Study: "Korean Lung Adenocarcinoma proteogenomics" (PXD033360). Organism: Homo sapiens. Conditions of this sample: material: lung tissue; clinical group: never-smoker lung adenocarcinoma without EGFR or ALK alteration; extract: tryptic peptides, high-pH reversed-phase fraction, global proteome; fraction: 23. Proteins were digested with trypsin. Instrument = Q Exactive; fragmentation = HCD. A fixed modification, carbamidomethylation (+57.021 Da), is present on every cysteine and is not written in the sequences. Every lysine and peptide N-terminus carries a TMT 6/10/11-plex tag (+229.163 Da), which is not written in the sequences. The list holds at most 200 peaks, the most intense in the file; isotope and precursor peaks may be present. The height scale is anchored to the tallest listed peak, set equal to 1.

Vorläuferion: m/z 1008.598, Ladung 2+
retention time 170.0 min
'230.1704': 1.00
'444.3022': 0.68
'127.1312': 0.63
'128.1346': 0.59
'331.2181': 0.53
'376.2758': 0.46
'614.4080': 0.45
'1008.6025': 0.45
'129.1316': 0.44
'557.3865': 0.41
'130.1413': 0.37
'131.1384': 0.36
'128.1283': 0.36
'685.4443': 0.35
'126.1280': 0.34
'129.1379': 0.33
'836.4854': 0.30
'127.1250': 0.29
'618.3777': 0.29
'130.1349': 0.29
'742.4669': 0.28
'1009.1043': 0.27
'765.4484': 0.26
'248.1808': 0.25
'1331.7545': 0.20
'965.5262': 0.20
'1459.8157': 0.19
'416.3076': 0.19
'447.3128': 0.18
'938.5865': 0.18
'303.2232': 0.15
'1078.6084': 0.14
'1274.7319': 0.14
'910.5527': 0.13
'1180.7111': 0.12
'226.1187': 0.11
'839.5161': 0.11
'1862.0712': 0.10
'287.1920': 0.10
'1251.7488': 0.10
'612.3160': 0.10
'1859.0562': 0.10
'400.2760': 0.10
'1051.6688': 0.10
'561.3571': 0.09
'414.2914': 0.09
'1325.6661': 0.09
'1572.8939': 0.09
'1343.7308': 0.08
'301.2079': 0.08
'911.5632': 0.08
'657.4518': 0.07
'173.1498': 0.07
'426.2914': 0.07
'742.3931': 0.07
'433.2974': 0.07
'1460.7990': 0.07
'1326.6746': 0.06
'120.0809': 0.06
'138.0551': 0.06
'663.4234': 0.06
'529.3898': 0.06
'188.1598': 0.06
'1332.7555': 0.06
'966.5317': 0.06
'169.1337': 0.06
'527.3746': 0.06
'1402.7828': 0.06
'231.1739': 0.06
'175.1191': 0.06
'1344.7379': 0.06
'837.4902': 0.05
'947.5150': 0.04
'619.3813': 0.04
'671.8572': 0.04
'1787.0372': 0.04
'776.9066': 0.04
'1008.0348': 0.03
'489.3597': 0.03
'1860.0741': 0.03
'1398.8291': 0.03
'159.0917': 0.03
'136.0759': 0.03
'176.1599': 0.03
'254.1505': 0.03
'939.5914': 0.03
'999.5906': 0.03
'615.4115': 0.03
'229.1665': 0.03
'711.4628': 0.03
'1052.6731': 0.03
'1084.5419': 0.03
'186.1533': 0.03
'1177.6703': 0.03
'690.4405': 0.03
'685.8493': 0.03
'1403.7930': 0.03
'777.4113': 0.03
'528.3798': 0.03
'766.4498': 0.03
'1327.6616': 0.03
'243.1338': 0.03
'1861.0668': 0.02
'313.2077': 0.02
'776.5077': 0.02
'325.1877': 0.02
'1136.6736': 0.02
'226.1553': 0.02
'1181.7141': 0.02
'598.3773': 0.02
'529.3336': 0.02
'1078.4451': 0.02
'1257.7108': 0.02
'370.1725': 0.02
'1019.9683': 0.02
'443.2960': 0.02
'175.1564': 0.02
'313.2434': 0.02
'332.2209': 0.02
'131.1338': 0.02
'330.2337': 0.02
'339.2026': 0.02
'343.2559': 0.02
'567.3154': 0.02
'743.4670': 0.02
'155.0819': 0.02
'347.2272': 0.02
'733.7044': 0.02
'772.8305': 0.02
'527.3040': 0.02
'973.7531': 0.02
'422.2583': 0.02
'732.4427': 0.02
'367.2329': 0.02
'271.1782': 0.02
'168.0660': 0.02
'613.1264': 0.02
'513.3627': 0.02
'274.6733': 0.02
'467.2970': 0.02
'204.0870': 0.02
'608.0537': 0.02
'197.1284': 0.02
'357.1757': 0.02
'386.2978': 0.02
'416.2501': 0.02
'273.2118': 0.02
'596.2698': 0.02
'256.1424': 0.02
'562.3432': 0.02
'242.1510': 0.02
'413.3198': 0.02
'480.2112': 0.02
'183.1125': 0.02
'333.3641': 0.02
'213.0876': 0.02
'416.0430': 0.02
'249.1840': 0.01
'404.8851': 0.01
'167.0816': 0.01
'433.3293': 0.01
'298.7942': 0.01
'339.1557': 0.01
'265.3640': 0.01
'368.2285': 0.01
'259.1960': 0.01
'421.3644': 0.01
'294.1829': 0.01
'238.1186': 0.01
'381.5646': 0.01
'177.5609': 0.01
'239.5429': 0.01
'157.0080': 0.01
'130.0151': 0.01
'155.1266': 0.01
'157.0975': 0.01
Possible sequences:
1. TILGAGPVLEAFGNAK - 99%
Elemental formula: C87[13C]8H156N20[15N]2O25 | Share of listed intensity explained: 78% | Cleavages seen: 15 of 15 | Source protein: Unconventional myosin-IXb (MYO9B, Q13459) | Residues: 271-286
Explained peaks: 230.1704 = whole tag; 444.3022 = b2; 127.1312 = reporter; 128.1346 = reporter; 331.2181 = b1; 376.2758 = y1; 614.4080 = b4; 1008.6025 = p++; 129.1316 = reporter; 557.3865 = b3; 130.1413 = reporter; 131.1384 = reporter; 128.1283 = reporter; 685.4443 = b5; 126.1280 = reporter; 129.1379 = reporter; 836.4854 = y6; 127.1250 = reporter; 618.3777 = y4; 130.1349 = reporter; 742.4669 = b6; 1009.1043 = p++ iso1; 765.4484 = y5; 1331.7545 = y11; 965.5262 = y7; 1459.8157 = y13; 416.3076 = a2; 447.3128 = y2; 938.5865 = b8; 303.2232 = a1; 1078.6084 = y8; 1274.7319 = y10; 1180.7111 = b10; 226.1187 = int AGP; 839.5161 = b7; 1251.7488 = b11; 1051.6688 = b9; 561.3571 = y3; 1572.8939 = y14; 657.4518 = a5; 426.2914 = b2-H2O; 120.0809 = immonium F; 529.3898 = a3; 1332.7555 = y11 iso1; 966.5317 = y7 iso1; 169.1337 = int PV-CO; 1402.7828 = y12; 231.1739 = whole tag iso1; 837.4902 = y6 iso1; 947.5150 = y7-H2O; 619.3813 = y4 iso1; 1398.8291 = b12; 254.1505 = int GPV; 939.5914 = b8 iso1; 999.5906 = p-H2O++; 615.4115 = b4 iso1; 1052.6731 = b9 iso1; 1177.6703 = y9; 1403.7930 = y12 iso1; 766.4498 = y5 iso1; 243.1338 = int LE; 325.1877 = int AGPV; 1181.7141 = b10 iso1; 1257.7108 = y10-NH3; 332.2209 = b1 iso1; 131.1338 = reporter; 743.4670 = b6 iso1; 155.0819 = int GP; 367.2329 = int GPVL; 197.1284 = int PV; 242.1510 = int LGA